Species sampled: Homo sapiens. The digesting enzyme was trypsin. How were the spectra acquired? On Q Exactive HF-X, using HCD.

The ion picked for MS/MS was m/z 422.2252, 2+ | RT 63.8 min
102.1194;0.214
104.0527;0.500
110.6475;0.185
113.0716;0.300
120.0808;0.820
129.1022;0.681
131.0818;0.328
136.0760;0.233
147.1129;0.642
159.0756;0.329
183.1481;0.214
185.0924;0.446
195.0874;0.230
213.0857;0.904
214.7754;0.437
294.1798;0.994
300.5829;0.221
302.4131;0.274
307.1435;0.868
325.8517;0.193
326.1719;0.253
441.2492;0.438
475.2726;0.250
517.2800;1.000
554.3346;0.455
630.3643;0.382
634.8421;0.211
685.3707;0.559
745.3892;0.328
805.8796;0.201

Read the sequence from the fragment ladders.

Precursor: m/z 422.2252; charge: 2+; neutral mass: 842.436 Da.

y ladder, starting at 19.018 for water plus a proton, read from the C-terminus:
y1 147.1129: +128.0951 = K
y2 294.1798: +147.0669 = F
y3 441.2492: +147.0694 = F
y4 554.3346: +113.0854 = L/I
y5 685.3707: +131.0361 = M
Remaining mass between the last y ion and MH+: 158.07 = a gap that may be A + S, or G + T (this step gives no order)

Reading, N- to C-terminus: [158.07]MLFFK (unresolved stretches are given as masses). L is written for L/I.

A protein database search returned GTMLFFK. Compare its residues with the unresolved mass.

Gap 158.07 -> GT (158.069)
Calculated mass 842.436 Da; observed 842.436 Da.

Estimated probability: 99%
Peak identities:
immonium M 104.05
immonium F 120.08
y1-H2O 129.10
a2 131.08
y1 147.11
b2 159.08
y2 294.18
y3 441.25
y4 554.33
y5 685.37